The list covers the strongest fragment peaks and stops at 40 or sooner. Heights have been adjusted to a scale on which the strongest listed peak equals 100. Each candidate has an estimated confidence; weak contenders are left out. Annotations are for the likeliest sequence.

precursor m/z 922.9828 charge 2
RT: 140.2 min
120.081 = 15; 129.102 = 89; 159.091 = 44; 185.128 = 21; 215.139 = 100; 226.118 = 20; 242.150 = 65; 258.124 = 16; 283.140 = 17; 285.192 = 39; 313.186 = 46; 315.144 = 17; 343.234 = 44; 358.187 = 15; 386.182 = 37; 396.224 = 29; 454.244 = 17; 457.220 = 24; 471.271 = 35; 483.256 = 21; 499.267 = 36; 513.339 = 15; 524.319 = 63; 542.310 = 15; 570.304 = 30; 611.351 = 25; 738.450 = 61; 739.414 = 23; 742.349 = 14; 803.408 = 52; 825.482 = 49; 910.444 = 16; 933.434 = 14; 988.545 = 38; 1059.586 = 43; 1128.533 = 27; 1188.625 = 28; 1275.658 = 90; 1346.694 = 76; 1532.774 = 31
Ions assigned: 215.139 y2+, 343.234 y3+, 513.339 y5+, 738.450 y7+, 825.482 y8+, 988.545 y9+, 1059.586 y10+, 1188.625 y11+, 1275.658 y12+, 1346.694 y13+, 1532.774 y14+, 185.128 b2+, 242.150 b3+, 313.186 b4+, 499.267 b5+, 570.304 b6+, 285.192 a4+, 471.271 a5+, 542.310 a6+, 226.118 int. PQ, 258.124 int. AW, 283.140 int. PQG, 315.144 int. GAW, 386.182 int. AGAW, 396.224 int. PQGL, 524.319 int. PQGLK, 159.091 Imm-W
Possible peptides: {"LAGAWASEAYSPQGLKPV": "99%"}
Precursor mass error: +2.3 ppm
Share of listed intensity explained: 76%
Cleavages seen: 13 of 17
Neutral mass: 1843.951 Da
Residues the ladder does not order: L1-A2, P12-Q13, G14-L15, P17-V18

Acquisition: The sample comes from Homo sapiens. Sample conditions: material: brain; extract: sarkosyl-insoluble fraction; method: label-free LC-MS/MS, Q Exactive Plus. Protease used: trypsin. Fragmented by HCD.